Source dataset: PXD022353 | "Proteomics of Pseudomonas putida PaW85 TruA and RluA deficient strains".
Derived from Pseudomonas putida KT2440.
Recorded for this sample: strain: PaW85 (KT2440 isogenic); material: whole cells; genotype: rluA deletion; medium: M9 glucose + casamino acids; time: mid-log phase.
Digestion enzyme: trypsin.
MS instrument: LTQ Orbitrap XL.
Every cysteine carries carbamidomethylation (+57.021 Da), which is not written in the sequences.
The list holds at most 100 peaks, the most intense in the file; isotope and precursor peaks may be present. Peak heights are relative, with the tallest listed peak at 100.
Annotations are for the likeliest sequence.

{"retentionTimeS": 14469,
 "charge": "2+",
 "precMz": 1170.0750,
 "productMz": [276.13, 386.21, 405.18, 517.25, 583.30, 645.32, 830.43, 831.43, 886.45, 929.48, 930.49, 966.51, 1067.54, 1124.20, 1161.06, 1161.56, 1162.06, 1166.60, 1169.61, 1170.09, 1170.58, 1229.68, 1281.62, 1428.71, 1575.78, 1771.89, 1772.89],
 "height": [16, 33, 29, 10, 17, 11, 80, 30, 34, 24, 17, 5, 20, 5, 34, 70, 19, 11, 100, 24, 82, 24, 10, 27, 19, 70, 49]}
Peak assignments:
m/z 386.21: y4
m/z 517.25: y5 +M
m/z 645.32: y6 +Q
m/z 966.51: y9 +HAL
m/z 1067.54: y10 +T
m/z 1166.60: y11 +V
m/z 1281.62: y12 +D
m/z 1428.71: y13 +F
m/z 1575.78: y14 +F
m/z 1771.89: y16 +PV
m/z 886.45: y16++
m/z 276.13: b2 +QF
m/z 405.18: b3 +E
m/z 1161.06: prec-H2O++
m/z 1161.56: prec-NH3++
m/z 1162.06: prec-NH3++ isotope
m/z 1772.89: y16 isotope
Best hit: QFEYPVFFDVTHALQMPGGR (85%)
Formula: C109H155N27O29S; Theoretical neutral mass: 2338.1205 Da; Mass error: +6.4 ppm; Matched intensity: 54%; Protein match: 2-dehydro-3-deoxyphosphooctonate aldolase 1 (kdsA1, Q88MG0); Location: 189-208; Observed mass: 2338.135 Da; Order not fixed by the main ion series: Q1-F2, P5-V6, H12-L14, P17-R20